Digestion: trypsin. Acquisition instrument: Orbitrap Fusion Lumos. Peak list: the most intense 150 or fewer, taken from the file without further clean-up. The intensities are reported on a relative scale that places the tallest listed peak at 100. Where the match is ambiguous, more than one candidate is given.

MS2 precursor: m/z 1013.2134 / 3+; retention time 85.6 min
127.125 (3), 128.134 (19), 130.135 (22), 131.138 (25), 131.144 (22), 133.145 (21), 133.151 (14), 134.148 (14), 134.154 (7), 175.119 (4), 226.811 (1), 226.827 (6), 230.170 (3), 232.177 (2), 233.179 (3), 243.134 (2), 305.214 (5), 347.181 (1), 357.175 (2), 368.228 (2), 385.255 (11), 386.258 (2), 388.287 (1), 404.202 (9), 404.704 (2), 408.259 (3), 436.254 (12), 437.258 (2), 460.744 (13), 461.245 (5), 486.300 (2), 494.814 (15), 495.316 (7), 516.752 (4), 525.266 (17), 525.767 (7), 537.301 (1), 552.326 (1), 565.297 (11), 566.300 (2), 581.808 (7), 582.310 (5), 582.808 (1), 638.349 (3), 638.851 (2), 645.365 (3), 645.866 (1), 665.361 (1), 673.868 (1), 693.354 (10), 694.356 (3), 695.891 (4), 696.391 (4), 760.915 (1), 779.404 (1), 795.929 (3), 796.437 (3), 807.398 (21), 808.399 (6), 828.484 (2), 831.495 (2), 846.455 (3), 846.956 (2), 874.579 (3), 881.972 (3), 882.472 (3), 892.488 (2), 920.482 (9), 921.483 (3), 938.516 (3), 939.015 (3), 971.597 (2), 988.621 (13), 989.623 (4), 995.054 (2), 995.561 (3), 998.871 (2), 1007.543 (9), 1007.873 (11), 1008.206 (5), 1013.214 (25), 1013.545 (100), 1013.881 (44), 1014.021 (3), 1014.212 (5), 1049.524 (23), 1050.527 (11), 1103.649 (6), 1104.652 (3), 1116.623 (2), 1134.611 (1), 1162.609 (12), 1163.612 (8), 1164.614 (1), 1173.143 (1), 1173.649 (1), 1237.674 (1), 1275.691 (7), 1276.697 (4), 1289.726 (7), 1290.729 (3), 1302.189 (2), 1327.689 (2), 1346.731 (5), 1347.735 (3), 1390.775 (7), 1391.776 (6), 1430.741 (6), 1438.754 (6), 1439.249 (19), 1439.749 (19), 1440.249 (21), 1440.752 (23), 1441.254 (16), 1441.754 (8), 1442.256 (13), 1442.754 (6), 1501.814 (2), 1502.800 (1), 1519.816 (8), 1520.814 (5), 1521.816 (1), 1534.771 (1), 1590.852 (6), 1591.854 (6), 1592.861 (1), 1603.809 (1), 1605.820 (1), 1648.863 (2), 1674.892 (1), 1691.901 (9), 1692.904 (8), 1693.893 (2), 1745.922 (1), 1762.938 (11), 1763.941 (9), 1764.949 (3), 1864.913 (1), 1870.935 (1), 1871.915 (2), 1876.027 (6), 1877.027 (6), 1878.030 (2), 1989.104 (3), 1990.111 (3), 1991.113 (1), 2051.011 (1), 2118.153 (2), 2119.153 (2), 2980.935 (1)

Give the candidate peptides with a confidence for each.
(tmtpro)-MEQNLELLATAETWDNGK(tmtpro)PIR
Confidence: confident

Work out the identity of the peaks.
reporter ion 127.13, reporter ion 128.13, reporter ion 130.14, reporter ion 131.14, reporter ion 131.14, reporter ion 133.15, reporter ion 133.15, reporter ion 134.15, reporter ion 134.15, y1 175.12, int LE 243.13, intact tag 305.21, int NLE 357.18, y3-NH3 368.23, y3 385.26, y3 M+1 386.26, a1 408.26, b1 436.25, b1 M+1 437.26, y6-NH3^2+ 486.30, y6^2+ 494.81, y6^2+ M+1 495.32, a2 537.30, y7^2+ 552.33, b2 565.30, b2 M+1 566.30, y8^2+ 645.37, y8^2+ M+1 645.87, a3 665.36, b3 693.35, b3 M+1 694.36, y9^2+ 695.89, y9^2+ M+1 696.39, a4 779.40, y11^2+ 795.93, y11^2+ M+1 796.44, b4 807.40, b4 M+1 808.40, y12^2+ 846.46, y12^2+ M+1 846.96, y5 874.58, y13^2+ 881.97, y13^2+ M+1 882.47, a5 892.49, b5 920.48, b5 M+1 921.48, y14^2+ 938.52, y14^2+ M+1 939.02, y6-NH3 971.60, y6 988.62, y6 M+1 989.62, y15^2+ 995.05, y15^2+ M+1 995.56, prec-NH3^3+ 1007.54, prec-NH3^3+ M+1 1007.87, prec-NH3^3+ M+2 1008.21, prec^3+ 1013.21, b6 1049.52, b6 M+1 1050.53, y7 1103.65, y7 M+1 1104.65, a7 1134.61, b7 1162.61, b7 M+1 1163.61, b7 M+2 1164.61, y18^2+ 1173.14, y18^2+ M+1 1173.65, b8 1275.69, b8 M+1 1276.70, y8 1289.73, y8 M+1 1290.73, b9 1346.73, b9 M+1 1347.74, y9 1390.78, y9 M+1 1391.78, b10-NH3 1430.74, y10 1519.82, y10 M+1 1520.81, y10 M+2 1521.82, y11 1590.85, y11 M+1 1591.85, y11 M+2 1592.86, y12 1691.90, y12 M+1 1692.90, y12 M+2 1693.89, y13-NH3 1745.92, y13 1762.94, y13 M+1 1763.94, y13 M+2 1764.95, y14 1876.03, y14 M+1 1877.03, y14 M+2 1878.03, y15 1989.10, y15 M+1 1990.11, y15 M+2 1991.11, y16 2118.15, y16 M+1 2119.15